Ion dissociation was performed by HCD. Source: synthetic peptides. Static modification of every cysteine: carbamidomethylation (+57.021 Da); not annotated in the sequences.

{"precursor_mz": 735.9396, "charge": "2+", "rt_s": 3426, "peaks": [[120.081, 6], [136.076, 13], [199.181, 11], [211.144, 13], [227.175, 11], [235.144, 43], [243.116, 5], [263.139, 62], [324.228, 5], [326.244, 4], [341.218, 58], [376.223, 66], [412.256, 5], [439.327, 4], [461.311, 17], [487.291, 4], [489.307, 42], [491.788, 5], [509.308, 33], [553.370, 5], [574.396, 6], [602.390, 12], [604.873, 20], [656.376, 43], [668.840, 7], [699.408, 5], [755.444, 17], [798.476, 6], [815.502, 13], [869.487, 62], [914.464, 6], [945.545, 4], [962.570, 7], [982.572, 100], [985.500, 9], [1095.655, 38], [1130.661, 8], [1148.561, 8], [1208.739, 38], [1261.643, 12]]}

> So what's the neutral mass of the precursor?
It is 1469.865 Da, since (m/z − 1.00728) × 2 gives that value.

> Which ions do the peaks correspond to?
341.218: y3, 412.256: y4, 509.308: y5, 656.376: y6, 755.444: y7, 869.487: y8, 982.572: y9, 491.788: y9++, 1095.655: y10, 1208.739: y11, 604.873: y11++, 263.139: b2, 376.223: b3, 489.307: b4, 602.390: b5, 815.502: b7, 962.570: b8, 1130.661: b10, 699.408: b6-NH3, 798.476: b7-NH3, 945.545: b8-NH3, 235.144: a2, 461.311: a4, 574.396: a5, 199.181: int. LI-CO, 227.175: int. LI, 326.244: int. VLI, 439.327: int. VLIL, 120.081: imm. F, 136.076: imm. Y

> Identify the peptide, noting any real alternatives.
YVLILNVFPAPPK (almost certain)

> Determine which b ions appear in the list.
b2, b3, b4, b5, b7, b8 and b10.

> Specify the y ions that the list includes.
y3, y4, y5, y6, y7, y8, y9, y10 and y11.